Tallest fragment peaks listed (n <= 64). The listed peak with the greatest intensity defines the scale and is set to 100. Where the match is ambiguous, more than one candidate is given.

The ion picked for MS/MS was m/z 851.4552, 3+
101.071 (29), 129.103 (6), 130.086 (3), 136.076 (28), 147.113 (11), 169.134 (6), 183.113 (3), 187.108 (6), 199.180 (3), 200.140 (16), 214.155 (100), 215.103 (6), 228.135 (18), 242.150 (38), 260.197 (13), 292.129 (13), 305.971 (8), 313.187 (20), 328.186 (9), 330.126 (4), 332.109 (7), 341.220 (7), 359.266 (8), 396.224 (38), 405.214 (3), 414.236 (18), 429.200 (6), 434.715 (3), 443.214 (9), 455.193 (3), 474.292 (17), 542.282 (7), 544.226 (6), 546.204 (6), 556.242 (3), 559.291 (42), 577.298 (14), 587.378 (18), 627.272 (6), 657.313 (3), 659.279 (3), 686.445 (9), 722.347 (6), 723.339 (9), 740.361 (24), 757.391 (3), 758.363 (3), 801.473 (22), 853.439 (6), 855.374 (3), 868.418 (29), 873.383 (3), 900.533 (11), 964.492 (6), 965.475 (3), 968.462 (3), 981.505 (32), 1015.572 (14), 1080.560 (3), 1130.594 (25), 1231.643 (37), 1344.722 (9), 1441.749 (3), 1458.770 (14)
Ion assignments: 101.071 is a1, 129.103 is y1-H2O, 130.086 is y1-NH3, 136.076 is imm(Y), 147.113 is y1, 187.108 is int(DV-CO), 200.140 is int(IN-CO), 214.155 is a2, 215.103 is int(DV), 228.135 is int(IN), 242.150 is b2, 260.197 is y2, 292.129 is int(YQ), 313.187 is b3, 328.186 is int(DVI), 332.109 is int(TDD), 341.220 is int(LIN), 359.266 is y3, 396.224 is b4-H2O, 405.214 is int(YQL), 414.236 is b4, 429.200 is int(DVDV), 443.214 is int(DVID), 455.193 is int(YYQ), 474.292 is y4, 556.242 is int(TYYQ), 559.291 is b5-H2O, 577.298 is b5, 587.378 is y5, 686.445 is y6, 722.347 is b6-H2O, 740.361 is b6, 801.473 is y7, 868.418 is b7, 900.533 is y8, 981.505 is b8, 1015.572 is y9, 1130.594 is y10, 1231.643 is y11, 1344.722 is y12, 1441.749 is y13-NH3, 1458.770 is y13
Leading candidate: [Carbamidomethyl]-ALATYYQLINLTDDVDVIDVLK, 75%

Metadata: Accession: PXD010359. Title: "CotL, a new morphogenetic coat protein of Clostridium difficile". The analysed material came from Clostridioides difficile 630. The sample: strain: 630; material: spores; extract: total spore proteins, urea 8 M. The peptides result from digestion with trypsin. The measurements used Q Exactive HF as the mass spectrometer and HCD for fragmentation.